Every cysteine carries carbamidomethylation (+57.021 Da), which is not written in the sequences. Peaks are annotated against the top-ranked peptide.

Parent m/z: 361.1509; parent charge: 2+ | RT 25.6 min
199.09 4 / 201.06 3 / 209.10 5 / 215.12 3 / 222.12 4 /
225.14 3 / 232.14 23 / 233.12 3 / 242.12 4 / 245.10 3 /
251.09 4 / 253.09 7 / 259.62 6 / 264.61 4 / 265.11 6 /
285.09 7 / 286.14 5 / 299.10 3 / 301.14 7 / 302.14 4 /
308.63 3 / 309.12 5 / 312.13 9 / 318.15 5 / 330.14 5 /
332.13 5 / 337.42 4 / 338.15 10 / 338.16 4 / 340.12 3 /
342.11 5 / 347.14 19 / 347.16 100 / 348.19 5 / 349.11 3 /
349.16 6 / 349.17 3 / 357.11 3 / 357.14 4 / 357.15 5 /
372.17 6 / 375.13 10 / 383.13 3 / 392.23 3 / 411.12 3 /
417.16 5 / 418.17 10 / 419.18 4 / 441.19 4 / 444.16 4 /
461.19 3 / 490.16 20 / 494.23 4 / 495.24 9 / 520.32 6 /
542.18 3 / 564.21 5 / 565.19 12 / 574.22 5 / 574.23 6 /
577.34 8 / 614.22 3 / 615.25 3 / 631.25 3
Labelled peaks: -
Ranked matches: not identified

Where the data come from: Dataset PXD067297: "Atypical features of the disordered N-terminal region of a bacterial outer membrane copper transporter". Source organism: Caulobacter vibrioides NA1000. Conditions of this sample: strain: NA1000; medium: PYE. Protein digestion was performed with trypsin. Tandem mass spectra were obtained on timsTOF Pro.